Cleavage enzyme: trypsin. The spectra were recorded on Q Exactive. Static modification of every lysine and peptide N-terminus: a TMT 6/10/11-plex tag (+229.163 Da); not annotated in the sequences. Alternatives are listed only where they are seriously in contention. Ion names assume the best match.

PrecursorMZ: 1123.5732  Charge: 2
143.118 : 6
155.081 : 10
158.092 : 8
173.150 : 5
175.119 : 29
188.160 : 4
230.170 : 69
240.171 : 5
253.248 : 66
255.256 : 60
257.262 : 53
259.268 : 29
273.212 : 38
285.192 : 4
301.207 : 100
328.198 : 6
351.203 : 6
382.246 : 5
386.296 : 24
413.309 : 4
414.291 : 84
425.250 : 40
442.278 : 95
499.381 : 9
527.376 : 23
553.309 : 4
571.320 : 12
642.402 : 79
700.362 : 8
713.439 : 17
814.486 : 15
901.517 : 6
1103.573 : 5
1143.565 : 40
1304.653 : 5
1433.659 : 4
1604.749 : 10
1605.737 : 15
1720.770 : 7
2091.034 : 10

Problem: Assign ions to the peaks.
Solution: [(301.207, "b1+"), (442.278, "y4+"), (414.291, "b2+"), (642.402, "b4+"), (230.170, "whole tag"), (425.250, "y4-NH3+"), (1143.565, "y10+"), (273.212, "a1+"), (175.119, "y1+"), (386.296, "a2+"), (527.376, "b3+"), (713.439, "b5+"), (814.486, "b6+"), (571.320, "y5+"), (155.081, "internal PG"), (1604.749, "y15+"), (499.381, "a3+"), (700.362, "y6+"), (158.092, "y1-NH3+"), (901.517, "b7+"), (328.198, "y3-NH3+"), (1103.573, "b9+"), (1304.653, "b11+"), (553.309, "y5-H2O+")]

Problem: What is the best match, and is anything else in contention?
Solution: ALIDATSSDSNLEEEPGIR
How sure: near certain, 99%

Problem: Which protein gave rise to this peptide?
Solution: Aspartyl aminopeptidase (KIW84_054054, A0A9D4WUR9, Pisum sativum), residues 285 to 303.

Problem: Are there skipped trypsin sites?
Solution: No missed sites.

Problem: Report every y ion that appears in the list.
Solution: y1, y4, y5, y6, y10 and y15.